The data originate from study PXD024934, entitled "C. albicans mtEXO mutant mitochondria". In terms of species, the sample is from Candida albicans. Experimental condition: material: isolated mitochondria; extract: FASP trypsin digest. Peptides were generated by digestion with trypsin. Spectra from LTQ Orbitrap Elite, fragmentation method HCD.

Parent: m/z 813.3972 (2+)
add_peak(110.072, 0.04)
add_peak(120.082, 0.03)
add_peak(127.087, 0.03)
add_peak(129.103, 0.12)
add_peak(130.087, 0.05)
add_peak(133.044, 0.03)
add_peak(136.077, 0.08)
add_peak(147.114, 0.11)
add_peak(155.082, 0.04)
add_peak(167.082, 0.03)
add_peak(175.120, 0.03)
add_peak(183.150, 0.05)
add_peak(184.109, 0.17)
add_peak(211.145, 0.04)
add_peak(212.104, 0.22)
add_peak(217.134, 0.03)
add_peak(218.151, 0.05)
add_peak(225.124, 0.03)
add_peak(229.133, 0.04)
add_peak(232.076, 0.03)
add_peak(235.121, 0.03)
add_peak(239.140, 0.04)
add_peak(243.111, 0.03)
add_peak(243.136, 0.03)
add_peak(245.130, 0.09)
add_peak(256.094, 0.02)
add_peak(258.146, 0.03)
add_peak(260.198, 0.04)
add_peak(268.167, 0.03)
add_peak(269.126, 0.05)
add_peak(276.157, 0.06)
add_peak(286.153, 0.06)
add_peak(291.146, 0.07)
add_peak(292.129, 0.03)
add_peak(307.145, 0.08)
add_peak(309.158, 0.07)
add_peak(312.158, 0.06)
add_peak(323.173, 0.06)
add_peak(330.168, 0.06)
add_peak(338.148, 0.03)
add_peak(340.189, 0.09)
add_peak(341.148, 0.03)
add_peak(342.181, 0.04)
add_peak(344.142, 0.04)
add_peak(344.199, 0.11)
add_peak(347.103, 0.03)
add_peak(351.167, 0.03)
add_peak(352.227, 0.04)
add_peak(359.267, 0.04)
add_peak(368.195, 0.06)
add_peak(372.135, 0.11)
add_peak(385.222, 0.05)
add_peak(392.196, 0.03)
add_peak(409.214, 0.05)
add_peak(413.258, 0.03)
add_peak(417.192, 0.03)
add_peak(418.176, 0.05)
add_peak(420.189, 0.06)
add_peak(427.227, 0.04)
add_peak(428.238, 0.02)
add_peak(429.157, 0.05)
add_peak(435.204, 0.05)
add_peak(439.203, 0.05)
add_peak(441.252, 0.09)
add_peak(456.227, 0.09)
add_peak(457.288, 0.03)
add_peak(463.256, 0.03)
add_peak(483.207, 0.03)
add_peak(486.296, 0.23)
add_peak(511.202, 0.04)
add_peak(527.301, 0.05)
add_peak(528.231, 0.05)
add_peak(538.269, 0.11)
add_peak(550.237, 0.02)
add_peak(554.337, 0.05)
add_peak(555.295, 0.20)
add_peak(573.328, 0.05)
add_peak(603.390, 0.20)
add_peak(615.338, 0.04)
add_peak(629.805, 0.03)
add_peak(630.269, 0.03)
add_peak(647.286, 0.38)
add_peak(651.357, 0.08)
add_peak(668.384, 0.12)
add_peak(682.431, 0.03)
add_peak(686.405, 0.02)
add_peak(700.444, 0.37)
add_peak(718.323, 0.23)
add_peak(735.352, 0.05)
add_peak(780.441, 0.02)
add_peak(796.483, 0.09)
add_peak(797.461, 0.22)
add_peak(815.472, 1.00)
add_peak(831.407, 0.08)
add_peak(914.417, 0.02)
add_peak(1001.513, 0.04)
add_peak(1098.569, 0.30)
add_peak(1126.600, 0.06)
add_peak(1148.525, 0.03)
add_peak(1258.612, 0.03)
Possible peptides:
- VGPNC(cam)PGLIAPDQC(cam)K | confident, 99%
Matched intensity: 27%; Species: Candida albicans; Neutral mass: 1624.780 Da; Order not shown by the fragments: V1-G2, P3-N4, G7-L8
Fragment matches: 147.11 [y1] | 307.15 [y2] | 435.20 [y3] | 550.24 [y4] | 647.29 [y5] | 718.32 [y6] | 831.41 [y7] | 1001.51 [y9] | 1098.57 [y10] | 629.81 [y11++] | 735.35 [y13++] | 368.20 [b4] | 528.23 [b5] | 130.09 [y1-NH3] | 417.19 [y3-H2O] | 418.18 [y3-NH3] | 351.17 [b4-NH3] | 511.20 [b5-NH3] | 129.10 [a2] | 268.17 [internal PGL] | 269.13 [internal GPN] | 341.15 [internal PDQ] | 372.14 [internal PNC(cam)] | 429.16 [internal GPNC(cam)] | 133.04 [imm. C(cam)]